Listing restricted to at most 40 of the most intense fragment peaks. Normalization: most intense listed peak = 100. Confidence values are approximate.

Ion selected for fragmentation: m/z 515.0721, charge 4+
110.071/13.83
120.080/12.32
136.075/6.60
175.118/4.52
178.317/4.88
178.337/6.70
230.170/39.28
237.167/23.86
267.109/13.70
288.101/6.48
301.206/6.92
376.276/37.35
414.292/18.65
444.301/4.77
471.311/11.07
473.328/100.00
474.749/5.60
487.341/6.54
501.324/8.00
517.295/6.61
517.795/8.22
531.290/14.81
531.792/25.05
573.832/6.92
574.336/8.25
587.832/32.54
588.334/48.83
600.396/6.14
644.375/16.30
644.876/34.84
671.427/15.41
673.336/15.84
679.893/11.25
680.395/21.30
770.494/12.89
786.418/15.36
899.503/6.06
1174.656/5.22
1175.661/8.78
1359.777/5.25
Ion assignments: H immonium 110.071, whole tag 230.170, y2 2+ 237.167, b2 267.109, y1 376.276, y2 473.328, b8 2+ 474.749, b9 2+ 531.290, b10 2+ 587.832, b11 2+ 644.375, b12 2+ 679.893, b10 1174.656
Peptide matches:
#1 HEILSRDPLLLAIIPK[TMT6plex] (0.99)
Mods: a TMT 6/10/11-plex tag on K16
Chemical formula: C93[13C]4H166N23[15N]O24
Precursor error: -0.9 ppm
Matched intensity: 48%
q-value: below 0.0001
Taxon: Homo sapiens
Order not shown by the fragments: H1-E2, I3-P8

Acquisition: This one is from Homo sapiens. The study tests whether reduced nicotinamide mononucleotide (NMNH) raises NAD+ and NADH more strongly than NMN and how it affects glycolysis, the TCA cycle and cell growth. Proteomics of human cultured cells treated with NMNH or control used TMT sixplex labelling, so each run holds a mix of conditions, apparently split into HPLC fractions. Sample conditions: material: cultured cells. Proteins were proteolysed with trypsin. Acquired on Orbitrap Fusion Lumos with HCD.